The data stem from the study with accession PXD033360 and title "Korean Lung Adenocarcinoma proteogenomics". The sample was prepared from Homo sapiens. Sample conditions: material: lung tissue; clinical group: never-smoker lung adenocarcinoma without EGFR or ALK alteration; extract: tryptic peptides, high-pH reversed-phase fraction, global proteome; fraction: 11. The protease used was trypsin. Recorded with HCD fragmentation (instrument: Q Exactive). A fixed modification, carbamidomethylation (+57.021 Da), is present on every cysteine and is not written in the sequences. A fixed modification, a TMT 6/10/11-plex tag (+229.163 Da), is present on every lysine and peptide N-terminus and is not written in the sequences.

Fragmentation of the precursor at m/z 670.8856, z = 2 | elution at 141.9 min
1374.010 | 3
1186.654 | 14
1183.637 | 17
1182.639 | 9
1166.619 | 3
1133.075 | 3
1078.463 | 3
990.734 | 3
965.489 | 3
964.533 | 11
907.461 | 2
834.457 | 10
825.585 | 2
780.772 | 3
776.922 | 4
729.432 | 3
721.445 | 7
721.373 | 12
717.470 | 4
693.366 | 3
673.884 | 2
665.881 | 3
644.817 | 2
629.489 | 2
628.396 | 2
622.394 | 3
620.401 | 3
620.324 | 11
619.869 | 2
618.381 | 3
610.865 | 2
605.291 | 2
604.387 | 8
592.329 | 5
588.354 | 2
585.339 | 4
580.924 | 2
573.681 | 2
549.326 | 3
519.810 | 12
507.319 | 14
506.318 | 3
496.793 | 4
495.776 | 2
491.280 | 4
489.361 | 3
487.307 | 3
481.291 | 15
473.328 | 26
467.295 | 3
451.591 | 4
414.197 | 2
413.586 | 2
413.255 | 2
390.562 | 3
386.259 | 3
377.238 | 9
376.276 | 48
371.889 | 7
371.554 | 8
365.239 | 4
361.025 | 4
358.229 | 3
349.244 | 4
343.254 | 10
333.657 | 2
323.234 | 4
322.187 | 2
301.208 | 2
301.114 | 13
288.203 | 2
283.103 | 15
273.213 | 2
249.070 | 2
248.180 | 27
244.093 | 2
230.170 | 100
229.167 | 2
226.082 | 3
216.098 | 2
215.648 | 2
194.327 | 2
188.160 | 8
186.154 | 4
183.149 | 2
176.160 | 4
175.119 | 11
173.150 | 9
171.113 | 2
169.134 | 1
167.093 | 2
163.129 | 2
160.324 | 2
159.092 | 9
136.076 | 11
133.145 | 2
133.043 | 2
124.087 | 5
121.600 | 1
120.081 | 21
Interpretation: FNETLMK (almost certain, 99%)
Formula: C55[13C]8H103N11[15N]2O16S; Monoisotopic mass: 1339.7576 Da; Precursor mass error: -0.7 ppm; Matched intensity: 39%; Backbone bonds with an ion: 6 of 6; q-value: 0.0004; Protein match: WD repeat-containing protein 36 (WDR36, Q8NI36); Protein positions: 222-228; Order not shown by the fragments: none
Identified fragments:
120.081,Imm-F
230.170,cleaved tag
349.244,a1
376.276,y1
377.238,b1
491.280,b2
507.319,y2
592.329,a3
620.324,b3
620.401,y3
721.373,b4
721.445,y4
834.457,b5
964.533,y6
965.489,b6